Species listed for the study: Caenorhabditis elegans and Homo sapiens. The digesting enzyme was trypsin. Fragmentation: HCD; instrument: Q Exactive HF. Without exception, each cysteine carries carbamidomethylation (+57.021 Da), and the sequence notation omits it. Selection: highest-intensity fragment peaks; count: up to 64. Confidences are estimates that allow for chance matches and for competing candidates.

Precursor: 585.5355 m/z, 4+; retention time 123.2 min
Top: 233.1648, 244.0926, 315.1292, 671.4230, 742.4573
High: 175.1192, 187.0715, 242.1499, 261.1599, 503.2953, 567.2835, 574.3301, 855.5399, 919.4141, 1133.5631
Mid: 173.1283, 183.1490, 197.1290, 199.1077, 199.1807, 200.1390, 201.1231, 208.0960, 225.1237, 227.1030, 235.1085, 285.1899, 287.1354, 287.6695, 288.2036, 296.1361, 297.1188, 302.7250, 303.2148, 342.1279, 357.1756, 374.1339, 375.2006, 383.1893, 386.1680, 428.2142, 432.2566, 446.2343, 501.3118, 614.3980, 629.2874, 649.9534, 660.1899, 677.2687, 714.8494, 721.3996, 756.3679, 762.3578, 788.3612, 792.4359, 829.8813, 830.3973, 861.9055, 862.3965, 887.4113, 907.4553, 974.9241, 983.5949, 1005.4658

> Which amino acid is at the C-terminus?
That is lysine (K).

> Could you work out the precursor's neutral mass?
2338.113 Da [(m/z − 1.00728) × 4].

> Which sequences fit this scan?
LFLQDFM[+15.9949]TGHPEDAFAAERK, 99%

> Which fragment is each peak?
a(2) 233.16; y(10) 1133.56; b(2) 261.16; y(5) 574.33; y(4) 503.30; y(10)^2 567.28; y(16)^2 919.41; y(16)-CH4SO^2 887.41; y(6) 721.40; TGH internal 296.14; y(8) 907.46; y(7) 792.44; y(13)^2 714.85; y(17)-NH3^2 974.92; y(14)-CH4SO^2 756.37; y(14)^2 788.36; y(3) 432.26; y(2) 303.21; y(5)^2 287.67; y(15)^2 861.91; LQD internal 357.18; PED internal 342.13

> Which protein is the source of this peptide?
NADP-dependent oxidoreductase domain-containing protein (C07D8.6, P91020, Caenorhabditis elegans), residues 298 to 317.

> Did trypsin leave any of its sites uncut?
The sequence shows 1: after R19.

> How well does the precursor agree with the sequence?
Computed m/z 585.5336, giving +3.3 ppm error.